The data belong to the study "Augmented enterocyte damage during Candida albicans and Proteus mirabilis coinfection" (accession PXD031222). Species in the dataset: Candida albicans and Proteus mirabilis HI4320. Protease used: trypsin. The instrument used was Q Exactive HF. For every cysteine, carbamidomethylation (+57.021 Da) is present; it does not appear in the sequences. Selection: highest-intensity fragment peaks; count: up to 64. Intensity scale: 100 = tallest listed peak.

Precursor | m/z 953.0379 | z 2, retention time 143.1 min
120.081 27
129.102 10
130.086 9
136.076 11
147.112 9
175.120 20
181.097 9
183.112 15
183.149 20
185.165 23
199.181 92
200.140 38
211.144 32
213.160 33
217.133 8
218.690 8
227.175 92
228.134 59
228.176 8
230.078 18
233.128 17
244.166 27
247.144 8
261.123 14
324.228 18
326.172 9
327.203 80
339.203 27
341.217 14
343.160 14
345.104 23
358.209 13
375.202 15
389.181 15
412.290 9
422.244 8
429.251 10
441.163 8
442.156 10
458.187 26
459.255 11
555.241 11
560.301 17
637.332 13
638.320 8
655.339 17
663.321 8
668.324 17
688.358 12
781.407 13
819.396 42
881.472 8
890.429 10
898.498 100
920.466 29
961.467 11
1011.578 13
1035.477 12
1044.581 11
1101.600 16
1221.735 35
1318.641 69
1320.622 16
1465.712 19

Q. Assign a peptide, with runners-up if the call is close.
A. IIINDDPLLPLQTTNPK
Certainty: firm

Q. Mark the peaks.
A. 129.102: y1-H2O | 130.086: y1-NH3 | 147.112: y1 | 199.181: a2 | 227.175: b2 | 244.166: y2 | 324.228: PLL internal | 326.172: DPL internal | 339.203: PLQ internal | 341.217: IIN internal | 343.160: IND internal | 345.104: NDD internal | 358.209: y3 | 442.156: NDDP internal | 458.187: INDD internal | 459.255: y4 | 560.301: y5 | 655.339: PLQTTN internal | 688.358: y6 | 781.407: b7 | 881.472: y8-NH3 | 898.498: y8 | 1011.578: y9 | 1221.735: y11
Further peaks fit a co-eluting peptide: VLNIFPSVDTGVCAASVR, 2+, precursor 953.00. Ions: 175.120: y1 | 213.160: b2 | 327.203: b3 | 663.321: y6 | 1318.641: y13 | 1465.712: y14